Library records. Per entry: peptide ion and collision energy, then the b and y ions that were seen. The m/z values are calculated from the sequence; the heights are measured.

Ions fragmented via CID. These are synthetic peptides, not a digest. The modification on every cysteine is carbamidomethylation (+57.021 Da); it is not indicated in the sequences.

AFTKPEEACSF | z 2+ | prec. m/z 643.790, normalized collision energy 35
219.113	0.09 "b2"
253.118	0.49 "y2"
273.158	0.01 "b5 2+"
320.160	0.15 "b3"
402.200	0.01 "b7 2+"
413.149	0.31 "y3"
437.719	0.04 "b8 2+"
448.255	0.09 "b4"
484.186	0.24 "y4"
484.213	0.24 "y8 2+"
517.734	0.07 "b9 2+"
534.737	0.36 "y9 2+"
545.308	0.01 "b5"
561.250	0.31 "b10 2+"
608.271	0.09 "y10 2+"
613.229	0.10 "y5"
674.351	0.16 "b6"
742.271	0.01 "y6"
803.393	0.52 "b7"
839.324	0.69 "y7"
874.430	0.57 "b8"
967.419	0.20 "y8"
1034.461	1.00 "b9"
1068.467	0.41 "y9"
1121.493	0.19 "b10"
1215.535	0.01 "y10"

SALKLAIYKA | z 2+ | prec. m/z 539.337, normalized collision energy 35
159.076	0.02 "b2"
218.150	0.17 "y2"
257.173	0.01 "b5 2+"
272.160	0.06 "b3"
283.171	0.01 "y5 2+"
349.234	0.01 "b7 2+"
381.213	0.26 "y3"
400.255	0.07 "b4"
403.760	0.09 "y7 2+"
430.766	0.01 "b8 2+"
460.302	0.32 "y8 2+"
494.297	0.25 "y4"
513.340	0.24 "b5"
565.334	0.27 "y5"
584.377	0.27 "b6"
678.419	0.45 "y6"
697.461	0.63 "b7"
806.513	0.23 "y7"
860.524	1.00 "b8"
919.598	0.10 "y8"
988.619	0.01 "b9"
990.635	0.01 "y9"

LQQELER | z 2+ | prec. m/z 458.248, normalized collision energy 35
175.119	0.03 "y1"
242.150	0.33 "b2"
304.162	0.04 "y2"
337.677	0.01 "y5 2+"
370.208	0.05 "b3"
401.706	0.08 "y6 2+"
417.246	0.06 "y3"
499.251	0.03 "b4"
546.288	0.14 "y4"
612.335	0.02 "b5"
674.347	1.00 "y5"
741.378	0.03 "b6"
802.405	0.01 "y6"

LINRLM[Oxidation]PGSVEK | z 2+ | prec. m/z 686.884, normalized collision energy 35
227.175	0.02 "b2"
276.155	0.09 "y2"
308.669	0.01 "y6 2+"
341.218	0.06 "b3"
375.224	0.71 "y3"
379.223	0.02 "b6 2+"
382.186	0.03 "y7 2+"
456.260	0.05 "b8 2+"
462.256	0.02 "y4"
497.319	0.09 "b4"
499.776	0.10 "b9 2+"
519.277	0.05 "y5"
549.310	0.03 "b10 2+"
573.800	0.09 "y10 2+"
610.404	0.10 "b5"
613.832	0.11 "b11 2+"
616.330	0.85 "y6"
757.439	1.00 "b6"
763.365	0.09 "y7"
876.450	0.06 "y8"
911.513	0.06 "b8"
998.545	0.08 "b9"
1032.551	0.02 "y9"
1097.614	0.33 "b10"
1146.594	0.04 "y10"
1226.656	0.31 "b11"

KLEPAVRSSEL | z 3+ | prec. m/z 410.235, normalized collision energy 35
132.102	0.05 "y1"
186.118	0.01 "b3 2+"
234.644	0.01 "b4 2+"
242.186	0.01 "b2"
261.145	0.01 "y2"
270.163	0.01 "b5 2+"
296.158	0.01 "y5 2+"
319.697	0.01 "b6 2+"
345.693	0.01 "y6 2+"
348.177	0.01 "y3"
371.229	0.01 "b3"
381.211	0.01 "y7 2+"
397.748	0.03 "b7 2+"
429.738	0.01 "y8 2+"
435.209	0.01 "y4"
441.264	0.01 "b8 2+"
468.282	0.01 "b4"
484.780	0.03 "b9 2+"
494.259	0.01 "y9 2+"
539.319	0.01 "b5"
549.301	1.00 "b10 2+"
591.310	0.01 "y5"
638.387	0.01 "b6"
690.378	0.01 "y6"
761.415	0.01 "y7"
858.468	0.01 "y8"
881.520	0.01 "b8"
968.552	0.01 "b9"

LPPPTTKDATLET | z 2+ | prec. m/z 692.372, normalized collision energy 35
211.144	0.04 "b2"
249.108	0.01 "y2"
308.197	0.02 "b3"
362.192	0.01 "y3"
389.203	0.01 "y7 2+"
405.250	0.01 "b4"
425.737	0.01 "b8 2+"
461.256	0.01 "b9 2+"
463.240	0.01 "y4"
490.251	0.01 "y9 2+"
506.297	0.01 "b5"
511.779	0.01 "b10 2+"
534.277	0.01 "y5"
538.777	0.02 "y10 2+"
568.322	0.03 "b11 2+"
587.304	1.00 "y11 2+"
607.345	0.01 "b6"
632.843	0.24 "b12 2+"
635.830	0.71 "y12 2+"
649.304	0.01 "y6"
735.440	0.01 "b7"
777.399	0.01 "y7"
850.467	0.02 "b8"
878.447	0.01 "y8"
921.504	0.02 "b9"
979.494	0.01 "y9"
1022.552	0.04 "b10"
1076.547	0.09 "y10"
1135.636	0.09 "b11"
1173.600	0.57 "y11"
1264.678	0.01 "b12"
1270.652	0.01 "y12"

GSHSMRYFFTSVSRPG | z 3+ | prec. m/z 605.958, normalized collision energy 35
173.092	0.03 "y2"
185.079	0.03 "b4 2+"
258.150	0.01 "y5 2+"
282.120	0.05 "b3"
329.193	0.09 "y3"
352.190	0.03 "y7 2+"
369.152	0.05 "b4"
410.182	0.06 "b7 2+"
416.225	0.39 "y4"
483.716	0.41 "b8 2+"
499.259	0.05 "y9 2+"
500.192	0.10 "b5"
515.294	0.27 "y5"
557.250	0.51 "b9 2+"
580.790	0.20 "y10 2+"
602.326	0.02 "y6"
651.290	0.20 "b11 2+"
656.293	0.03 "b6"
658.841	0.07 "y11 2+"
700.824	0.19 "b12 2+"
703.373	0.45 "y7"
724.361	0.26 "y12 2+"
744.340	0.16 "b13 2+"
767.877	1.00 "y13 2+"
819.357	0.04 "b7"
822.391	0.45 "b14 2+"
836.407	0.07 "y14 2+"
850.442	0.17 "y8"
966.425	0.08 "b8"
997.510	0.03 "y9"
1113.493	0.07 "b9"
1160.573	0.01 "y10"
1214.541	0.01 "b10"
1301.573	0.01 "b11"

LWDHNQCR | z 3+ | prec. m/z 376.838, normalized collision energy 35
168.078	0.01 "y2 2+"
175.119	0.04 "y1"
232.108	0.01 "y3 2+"
276.632	0.09 "b4 2+"
289.129	0.02 "y4 2+"
300.171	0.10 "b2"
333.653	0.04 "b5 2+"
335.150	0.03 "y2"
357.659	0.06 "y5 2+"
397.683	0.03 "b6 2+"
415.172	0.76 "y6 2+"
415.198	0.76 "b3"
463.208	0.05 "y3"
477.698	0.01 "b7 2+"
508.212	1.00 "y7 2+"
552.257	0.02 "b4"
577.251	0.03 "y4"
666.299	0.01 "b5"
714.310	0.01 "y5"
794.358	0.01 "b6"
829.337	0.01 "y6"

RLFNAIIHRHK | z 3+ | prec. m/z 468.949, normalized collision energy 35
135.600	0.01 "b2 2+"
142.589	0.01 "y2 2+"
147.113	0.04 "y1"
209.134	0.01 "b3 2+"
270.192	0.02 "b2"
284.172	0.03 "y2"
301.674	0.01 "b5 2+"
402.254	0.04 "y6 2+"
414.758	0.03 "b7 2+"
417.261	0.04 "b3"
437.772	0.02 "y7 2+"
440.273	0.14 "y3"
531.304	0.31 "b4"
561.338	0.33 "b9 2+"
568.328	0.01 "y9 2+"
577.332	0.52 "y4"
602.341	1.00 "b5"
690.416	0.45 "y5"
715.425	0.61 "b6"
803.500	0.02 "y6"
828.509	0.20 "b7"
874.537	0.01 "y7"
965.568	0.02 "b8"
988.580	0.01 "y8"
1121.669	0.01 "b9"
1135.648	0.01 "y9"
1258.728	0.01 "b10"

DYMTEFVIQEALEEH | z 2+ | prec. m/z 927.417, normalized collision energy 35
279.098	0.01 "b2"
285.119	0.07 "y2"
410.138	0.04 "b3"
414.162	0.50 "y3"
428.196	0.02 "y7 2+"
511.186	0.08 "b4"
527.246	0.53 "y4"
534.272	0.02 "y9 2+"
598.283	0.46 "y5"
640.228	0.20 "b5"
672.328	0.05 "y11 2+"
722.851	0.10 "y12 2+"
727.326	0.57 "y6"
787.297	0.35 "b6"
788.372	0.27 "y13 2+"
855.384	0.81 "y7"
869.903	0.33 "y14 2+"
886.365	0.88 "b7"
968.468	1.00 "y8"
999.449	0.65 "b8"
1067.537	0.60 "y9"
1127.508	0.21 "b9"
1214.605	0.81 "y10"
1256.550	0.32 "b10"
1327.588	0.81 "b11"
1343.648	0.21 "y11"
1440.672	0.86 "b12"
1444.695	0.17 "y12"
1569.714	0.15 "b13"
1575.736	0.02 "y13"
1698.757	0.12 "b14"

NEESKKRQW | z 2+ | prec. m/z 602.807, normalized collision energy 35
205.097	0.01 "y1"
244.093	0.29 "b2"
309.180	0.02 "y4 2+"
333.156	0.14 "y2"
373.135	0.34 "b3"
373.227	0.34 "y5 2+"
416.743	0.24 "y6 2+"
436.733	0.18 "b7 2+"
460.167	0.13 "b4"
481.264	0.85 "y7 2+"
489.257	0.88 "y3"
500.762	1.00 "b8 2+"
545.786	0.60 "y8 2+"
588.262	0.37 "b5"
617.352	0.97 "y4"
716.357	0.12 "b6"
745.447	0.31 "y5"
832.479	0.62 "y6"
872.458	0.12 "b7"
961.521	0.26 "y7"
1000.517	0.02 "b8"
1090.564	0.03 "y8"

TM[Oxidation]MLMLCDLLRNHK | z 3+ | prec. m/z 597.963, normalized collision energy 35
249.090	0.05 "b2"
284.172	0.01 "y2"
334.204	0.01 "y5 2+"
380.131	0.04 "b3"
390.746	0.02 "y6 2+"
398.215	0.02 "y3"
448.259	0.02 "y7 2+"
493.215	0.04 "b4"
528.274	0.04 "y8 2+"
554.316	0.05 "y4"
584.816	0.14 "y9 2+"
624.255	0.02 "b5"
650.337	0.22 "y10 2+"
667.400	0.01 "y5"
706.879	0.34 "y11 2+"
737.339	0.01 "b6"
754.858	0.02 "b12 2+"
772.399	0.78 "y12 2+"
780.484	1.00 "y6"
823.388	0.05 "b13 2+"
845.917	0.04 "y13 2+"
895.511	0.01 "y7"
897.370	0.01 "b7"
1012.397	0.01 "b8"
1055.542	0.01 "y8"
1125.481	0.01 "b9"
1238.565	0.01 "b10"
1394.666	0.01 "b11"
1508.709	0.01 "b12"

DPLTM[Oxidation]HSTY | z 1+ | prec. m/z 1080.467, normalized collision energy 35
326.171	0.01 "b3"
370.161	0.01 "y3"
427.219	0.01 "b4"
507.220	0.04 "y4"
574.254	0.02 "b5"
654.255	0.03 "y5"
711.313	0.06 "b6"
755.303	0.09 "y6"
798.345	0.09 "b7"
868.387	0.06 "y7"
899.393	0.10 "b8"
965.440	1.00 "y8"

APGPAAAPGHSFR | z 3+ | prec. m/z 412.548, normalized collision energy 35
169.097	0.16 "b2"
175.119	0.03 "y1"
205.113	0.01 "y3 2+"
226.119	0.11 "b3"
273.643	0.10 "y4 2+"
302.154	0.01 "y5 2+"
322.187	0.02 "y2"
323.171	0.04 "b4"
350.680	0.54 "y6 2+"
386.198	0.22 "y7 2+"
394.208	0.05 "b5"
409.219	0.01 "y3"
421.717	0.14 "y8 2+"
457.236	0.33 "y9 2+"
457.728	0.18 "b11 2+"
465.246	0.06 "b6"
505.762	0.31 "y10 2+"
531.262	0.01 "b12 2+"
534.273	1.00 "y11 2+"
536.283	0.07 "b7"
546.278	0.03 "y4"
582.799	0.20 "y12 2+"
603.300	0.04 "y5"
633.336	0.01 "b8"
690.357	0.04 "b9"
700.353	0.25 "y6"
771.390	0.05 "y7"
827.416	0.01 "b10"
842.427	0.02 "y8"
913.464	0.01 "y9"
914.448	0.01 "b11"
1010.517	0.01 "y10"